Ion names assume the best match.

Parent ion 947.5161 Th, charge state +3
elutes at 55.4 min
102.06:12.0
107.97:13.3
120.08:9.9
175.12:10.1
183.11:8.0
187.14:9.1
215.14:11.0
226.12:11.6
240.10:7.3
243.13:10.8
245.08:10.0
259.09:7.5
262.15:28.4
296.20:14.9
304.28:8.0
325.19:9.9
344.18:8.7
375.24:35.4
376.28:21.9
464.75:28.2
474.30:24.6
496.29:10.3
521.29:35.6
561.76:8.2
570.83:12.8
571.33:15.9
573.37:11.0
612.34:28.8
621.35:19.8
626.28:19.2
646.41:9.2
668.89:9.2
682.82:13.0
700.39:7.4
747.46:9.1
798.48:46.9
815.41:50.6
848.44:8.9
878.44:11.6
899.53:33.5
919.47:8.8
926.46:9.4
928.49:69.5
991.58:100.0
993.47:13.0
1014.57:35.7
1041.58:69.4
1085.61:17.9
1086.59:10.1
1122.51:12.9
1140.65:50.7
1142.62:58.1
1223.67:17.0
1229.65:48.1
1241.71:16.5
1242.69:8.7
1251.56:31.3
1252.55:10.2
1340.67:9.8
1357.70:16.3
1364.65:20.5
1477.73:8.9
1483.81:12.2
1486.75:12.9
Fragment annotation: 102.06: imm. E, 175.12: y1, 187.14: TL-28 internal, 215.14: TL internal, 226.12: PQ internal, 243.13: LE internal, 245.08: ED internal, 262.15: y2, 325.19: PQV internal, 344.18: TLE internal, 375.24: y3, 474.30: y4, 571.33: b3, 573.37: y5, 700.39: b4, 798.48: y7, 815.41: b5, 899.53: y8, 928.49: b6, 1014.57: y9, 1041.58: b7, 1085.61: y10, 1140.65: b8, 1142.62: y11, 1223.67: b9-18, 1229.65: y12, 1241.71: b9, 1340.67: y13-17, 1357.70: y13, 1483.81: b11, 1486.75: y14
Proposed sequence: [TMT6plex]-NQVEDLLVTLEQSGADTPQVVLSR 99%
PTMs: a TMT 6/10/11-plex tag on the N-terminus | Formula: C119[13C]4H207N32[15N]O43 | Monoisotopic mass: 2839.5130 Da | Mass error: +4.7 ppm | Matched intensity: 59% | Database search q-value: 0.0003 | Protein match: Nicastrin (Ncstn, Q8CGU6) | Position in protein: 391-414 | Organism: Rattus norvegicus | Residues whose order the peaks leave open: N1-V3, P18-Q19

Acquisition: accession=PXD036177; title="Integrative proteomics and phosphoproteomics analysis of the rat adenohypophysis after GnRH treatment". The sample derives from Rattus norvegicus. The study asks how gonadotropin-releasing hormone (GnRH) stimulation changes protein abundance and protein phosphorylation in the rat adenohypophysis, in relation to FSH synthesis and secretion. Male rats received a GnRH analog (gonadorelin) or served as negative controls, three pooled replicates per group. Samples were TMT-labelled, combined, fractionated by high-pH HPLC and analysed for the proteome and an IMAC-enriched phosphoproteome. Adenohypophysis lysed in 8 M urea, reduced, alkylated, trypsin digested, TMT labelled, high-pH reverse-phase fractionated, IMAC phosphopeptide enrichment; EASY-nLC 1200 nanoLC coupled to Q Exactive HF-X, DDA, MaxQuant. Conditions of this sample: material: adenohypophysis; multiplexed conditions: negative control and GnRH (gonadorelin) treated. Digestion of the proteins employed trypsin. Fragmented by HCD.